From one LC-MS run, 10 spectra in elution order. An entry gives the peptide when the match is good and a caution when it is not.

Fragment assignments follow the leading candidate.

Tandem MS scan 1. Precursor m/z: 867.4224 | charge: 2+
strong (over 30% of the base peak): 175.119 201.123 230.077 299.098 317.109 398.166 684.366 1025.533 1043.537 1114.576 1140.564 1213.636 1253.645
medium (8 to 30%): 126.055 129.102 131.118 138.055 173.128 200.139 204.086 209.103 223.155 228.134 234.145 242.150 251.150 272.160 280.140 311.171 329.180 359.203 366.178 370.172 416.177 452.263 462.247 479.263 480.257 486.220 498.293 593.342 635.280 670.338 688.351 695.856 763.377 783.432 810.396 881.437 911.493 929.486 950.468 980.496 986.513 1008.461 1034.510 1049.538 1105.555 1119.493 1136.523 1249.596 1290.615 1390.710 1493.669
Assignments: 299.098 -> b3-H2O+, 230.077 -> b2+, 398.166 -> b4-H2O+, 317.109 -> b3+, 416.177 -> b4+, 242.150 -> internal GAI, 129.102 -> y1-H2O+, 228.134 -> internal VAG, 810.396 -> y16++, 234.145 -> y2+, 1034.510 -> y9+
Likeliest peptide: NDSVVAGGGAIEM[+57.0215]ELSK
Probability correct: 30%

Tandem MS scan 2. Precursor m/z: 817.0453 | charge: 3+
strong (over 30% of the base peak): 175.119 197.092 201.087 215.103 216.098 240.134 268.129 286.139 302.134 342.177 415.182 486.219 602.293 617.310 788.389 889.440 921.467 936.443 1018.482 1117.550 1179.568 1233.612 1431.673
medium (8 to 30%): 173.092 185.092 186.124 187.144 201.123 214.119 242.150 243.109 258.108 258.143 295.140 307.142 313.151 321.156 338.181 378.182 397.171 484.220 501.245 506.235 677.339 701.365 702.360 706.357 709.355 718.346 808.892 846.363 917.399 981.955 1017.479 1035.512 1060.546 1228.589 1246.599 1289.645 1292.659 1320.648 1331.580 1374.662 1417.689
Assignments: nothing assigned
Likeliest peptide: no peptide assigned

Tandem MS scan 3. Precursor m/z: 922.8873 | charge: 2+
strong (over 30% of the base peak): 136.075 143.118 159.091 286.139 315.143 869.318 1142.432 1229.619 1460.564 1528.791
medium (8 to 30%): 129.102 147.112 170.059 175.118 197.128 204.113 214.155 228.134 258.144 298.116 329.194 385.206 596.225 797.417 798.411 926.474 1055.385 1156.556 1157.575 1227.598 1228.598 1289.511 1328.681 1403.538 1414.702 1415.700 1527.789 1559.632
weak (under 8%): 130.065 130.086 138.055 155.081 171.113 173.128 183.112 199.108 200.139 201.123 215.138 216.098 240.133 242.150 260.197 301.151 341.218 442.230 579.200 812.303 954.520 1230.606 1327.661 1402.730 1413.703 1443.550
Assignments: 143.118 -> a1+, 286.139 -> b2+, 159.091 -> imm. W, 1142.432 -> y9+, 869.318 -> y7+, 1460.564 -> y12+, 1055.385 -> y8+, 175.118 -> y1+, 258.144 -> a2+, 1289.511 -> y10+, 385.206 -> b3+, 1559.632 -> y13+, 596.225 -> y4+, 1403.538 -> y11+, 442.230 -> b4+, 1443.550 -> y12-NH3+, 812.303 -> y6+, 171.113 -> b1+, 579.200 -> y4-NH3+
Likeliest peptide: [+57.0215]-LDVGNFSWGSEC[+57.0215]C[+57.0215]TR
Probability correct: 90%
Calculated monoisotopic mass: 1843.7618 Da; Residues the ladder does not order: S10-E11, C12-T14

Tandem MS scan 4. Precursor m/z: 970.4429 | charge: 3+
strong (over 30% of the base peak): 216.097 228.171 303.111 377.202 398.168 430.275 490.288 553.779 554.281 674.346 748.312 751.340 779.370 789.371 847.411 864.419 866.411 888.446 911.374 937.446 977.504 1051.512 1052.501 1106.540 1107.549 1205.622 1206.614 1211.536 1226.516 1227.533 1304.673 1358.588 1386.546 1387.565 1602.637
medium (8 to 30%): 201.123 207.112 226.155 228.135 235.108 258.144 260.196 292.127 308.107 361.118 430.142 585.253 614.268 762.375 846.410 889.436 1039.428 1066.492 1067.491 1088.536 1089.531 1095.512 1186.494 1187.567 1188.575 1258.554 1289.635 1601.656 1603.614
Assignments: 1051.512 -> y9+, 748.312 -> internal PKDDEY, 789.371 -> y7+, 888.446 -> y8+, 430.275 -> y4+, 398.168 -> b3+, 1211.536 -> y10+, 674.346 -> y6+, 1358.588 -> y11+, 1258.554 -> b10+, 585.253 -> internal PKDDE, 207.112 -> a2+, 235.108 -> b2+, 1095.512 -> b9+
Likeliest peptide: AYYLPKDDEYYQFC[+57.0215]YVDEDGVVR picked at isotope +2
Probability correct: 98%
Calculated monoisotopic mass: 2906.2745 Da; Residues the ladder does not order: A1-Y2, L4-E9, Y11-Q12, E18-D19, G20-R23

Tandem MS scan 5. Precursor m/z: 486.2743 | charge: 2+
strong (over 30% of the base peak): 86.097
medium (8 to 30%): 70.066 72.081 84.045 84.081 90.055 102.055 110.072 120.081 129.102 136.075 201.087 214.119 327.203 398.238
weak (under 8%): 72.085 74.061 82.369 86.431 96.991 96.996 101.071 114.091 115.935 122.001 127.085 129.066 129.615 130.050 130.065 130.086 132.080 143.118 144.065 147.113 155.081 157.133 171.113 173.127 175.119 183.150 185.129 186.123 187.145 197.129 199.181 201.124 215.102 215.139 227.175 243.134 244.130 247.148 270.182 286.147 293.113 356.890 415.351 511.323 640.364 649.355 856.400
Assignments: 86.097 -> imm. L/I, 102.055 -> imm. E, 72.081 -> imm. V, 398.238 -> b4+, 201.087 -> y2-H2O+, 129.102 -> a1+, 84.045 -> imm. E-H2O, 327.203 -> b3+, 214.119 -> b2+, 90.055 -> y1+, 143.118 -> internal GL-CO, 243.134 -> internal LE, 185.129 -> internal LA, 511.323 -> b5+, 215.139 -> internal LE-CO, 640.364 -> b6+, 157.133 -> internal LA-CO, 186.123 -> a2+, 171.113 -> internal GL
Likeliest peptide: [+57.0215]-VGLALELEA
Probability correct: 75%

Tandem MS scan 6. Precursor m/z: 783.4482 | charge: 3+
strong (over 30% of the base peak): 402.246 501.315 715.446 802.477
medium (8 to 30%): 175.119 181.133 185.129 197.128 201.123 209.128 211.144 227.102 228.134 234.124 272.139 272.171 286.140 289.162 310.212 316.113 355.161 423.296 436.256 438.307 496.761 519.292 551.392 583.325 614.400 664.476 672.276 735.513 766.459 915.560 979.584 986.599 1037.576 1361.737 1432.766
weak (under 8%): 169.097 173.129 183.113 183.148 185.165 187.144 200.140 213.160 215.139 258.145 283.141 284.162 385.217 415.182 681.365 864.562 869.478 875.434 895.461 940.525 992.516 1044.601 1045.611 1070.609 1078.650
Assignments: nothing assigned
Likeliest peptide: not identified

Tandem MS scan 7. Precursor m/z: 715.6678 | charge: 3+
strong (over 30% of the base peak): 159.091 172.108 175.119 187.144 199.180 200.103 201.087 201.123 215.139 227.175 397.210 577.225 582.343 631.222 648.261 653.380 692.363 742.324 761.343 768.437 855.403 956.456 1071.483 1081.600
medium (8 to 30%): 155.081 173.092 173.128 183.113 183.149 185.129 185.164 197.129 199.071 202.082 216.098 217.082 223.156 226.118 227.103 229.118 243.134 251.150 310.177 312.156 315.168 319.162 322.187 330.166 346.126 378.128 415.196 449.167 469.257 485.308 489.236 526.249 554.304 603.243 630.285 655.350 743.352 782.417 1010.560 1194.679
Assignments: 648.261 -> b6+, 742.324 -> y6+, 172.108 -> a2+, 200.103 -> b2+, 577.225 -> b5+, 397.210 -> y3+, 1071.483 -> y9+, 761.343 -> b7+, 956.456 -> y8+, 855.403 -> y7+, 378.128 -> internal FDD, 526.249 -> y4+, 449.167 -> internal AFDD, 312.156 -> internal LDT-H2O, 310.177 -> y2+, 330.166 -> internal LDT, 346.126 -> internal SEE
Likeliest peptide: [+57.0215]-AAFDDAIAELDTLSEESYK
Probability correct: 75%

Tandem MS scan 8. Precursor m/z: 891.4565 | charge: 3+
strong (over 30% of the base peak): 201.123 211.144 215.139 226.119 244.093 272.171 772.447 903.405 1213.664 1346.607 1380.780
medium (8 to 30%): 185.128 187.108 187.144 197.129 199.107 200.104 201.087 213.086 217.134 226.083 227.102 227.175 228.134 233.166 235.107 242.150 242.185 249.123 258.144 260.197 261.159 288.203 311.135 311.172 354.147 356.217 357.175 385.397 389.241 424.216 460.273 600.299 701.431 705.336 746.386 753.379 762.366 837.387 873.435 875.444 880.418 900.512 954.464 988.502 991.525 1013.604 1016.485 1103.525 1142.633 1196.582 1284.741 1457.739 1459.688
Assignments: 903.405 -> b8+, 772.447 -> y7+, 1346.607 -> b12+, 1213.664 -> y11+, 460.273 -> y4+, 900.512 -> y8+, 260.197 -> y2+, 1013.604 -> y9+, 1142.633 -> y10+, 1016.485 -> b9+, 242.185 -> y2-H2O+, 1459.688 -> b13+, 357.175 -> internal DQI, 701.431 -> y6+, 1103.525 -> b10+, 600.299 -> b5+, 389.241 -> y3+
Likeliest peptide: [+57.0215]-KLEGDSTDLSDQIAELQAQIAELK
Probability correct: 55%
Also possible: K[+57.0215]LEGDSTDLSDQIAELQAQIAELK, probability 15%
Positional isomers that this scan does not fully resolve.

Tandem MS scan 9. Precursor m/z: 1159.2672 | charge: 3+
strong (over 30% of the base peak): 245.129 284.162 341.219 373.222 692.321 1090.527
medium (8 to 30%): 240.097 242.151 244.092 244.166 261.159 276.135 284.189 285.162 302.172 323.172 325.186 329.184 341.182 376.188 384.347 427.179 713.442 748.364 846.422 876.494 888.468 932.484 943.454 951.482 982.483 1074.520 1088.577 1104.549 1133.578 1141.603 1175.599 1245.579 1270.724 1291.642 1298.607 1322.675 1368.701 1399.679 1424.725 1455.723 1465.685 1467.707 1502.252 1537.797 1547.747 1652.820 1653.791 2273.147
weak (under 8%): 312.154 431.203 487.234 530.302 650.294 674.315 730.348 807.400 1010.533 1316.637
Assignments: 341.219 -> y3+, 284.162 -> b3-H2O+, 373.222 -> internal PFK, 1088.577 -> y9+, 876.494 -> y7+, 748.364 -> internal PDYPFK, 244.166 -> y2+, 713.442 -> y6+, 1175.599 -> y10+, 302.172 -> b3+, 341.182 -> internal PGSV, 376.188 -> internal FLD, 1322.675 -> y11+, 244.092 -> internal EGG
Likeliest peptide: STILGPPGSVYEGGVFFLDITFSPDYPFKPPK picked at isotope +3
Probability correct: 90%
Calculated monoisotopic mass: 3471.7642 Da; Residues the ladder does not order: S1-I3, L4-T21, P24-D25, P27-K29, P31-K32

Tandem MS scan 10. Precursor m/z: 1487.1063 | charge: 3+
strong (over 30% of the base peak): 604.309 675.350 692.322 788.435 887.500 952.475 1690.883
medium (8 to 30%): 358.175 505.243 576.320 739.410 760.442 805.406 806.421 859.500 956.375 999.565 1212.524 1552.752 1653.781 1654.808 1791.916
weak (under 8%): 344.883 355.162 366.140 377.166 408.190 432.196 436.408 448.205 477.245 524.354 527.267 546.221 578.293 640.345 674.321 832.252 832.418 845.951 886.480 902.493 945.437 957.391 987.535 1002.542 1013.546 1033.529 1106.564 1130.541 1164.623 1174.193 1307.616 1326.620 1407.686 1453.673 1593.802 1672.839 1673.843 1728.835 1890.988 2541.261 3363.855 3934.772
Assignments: 692.322 -> y6+, 1690.883 -> y15+, 604.309 -> internal PPYFV, 675.350 -> internal PPYFVA, 952.475 -> y8+, 505.243 -> internal PPYF, 358.175 -> internal PPY, 805.406 -> y7+, 1791.916 -> y16+, 1890.988 -> y17+, 408.190 -> internal PYF, 546.221 -> internal PFADD, 448.205 -> y4+, 1673.843 -> y15-NH3+, 640.345 -> internal PPGFQL, 1164.623 -> y10+, 1593.802 -> y14+, 902.493 -> b8+, 674.321 -> y6-H2O+, 355.162 -> internal PQE, 377.166 -> y3+, 578.293 -> internal PYFVA, 845.951 -> y15++, 1033.529 -> y9-H2O+
Likeliest peptide: NIPPYFVALVPQEEELDDQKIQVTPPGFQLVFLPFADDK picked at isotope +2
Probability correct: 30%
Also possible: N[+0.9840]IPPYFVALVPQEEELDDQKIQVTPPGFQLVFLPFADDK picked at isotope +1, probability 30%; NIPPYFVALVPQ[+0.9840]EEELDDQKIQVTPPGFQLVFLPFADDK picked at isotope +1, probability 10%; NIPPYFVALVPQEEELDDQ[+0.9840]KIQVTPPGFQLVFLPFADDK picked at isotope +1, probability 10%
The extra dalton could be deamidation or an isotope peak.

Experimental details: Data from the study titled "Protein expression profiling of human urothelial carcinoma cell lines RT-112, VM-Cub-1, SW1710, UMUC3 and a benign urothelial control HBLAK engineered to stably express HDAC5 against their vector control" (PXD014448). Derived from Homo sapiens. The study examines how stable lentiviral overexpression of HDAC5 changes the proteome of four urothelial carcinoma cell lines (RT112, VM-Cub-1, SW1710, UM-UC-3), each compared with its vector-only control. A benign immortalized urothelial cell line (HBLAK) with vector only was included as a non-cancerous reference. Recorded for this sample: strain: UM-UC-3; material: cultured cells; genotype: HDAC5 overexpression (lentiviral); health: urothelial carcinoma; medium: DMEM GlutaMAX with 10% fetal calf serum. Digestion enzyme: trypsin. Note that the data were acquired on Q Exactive with HCD fragmentation.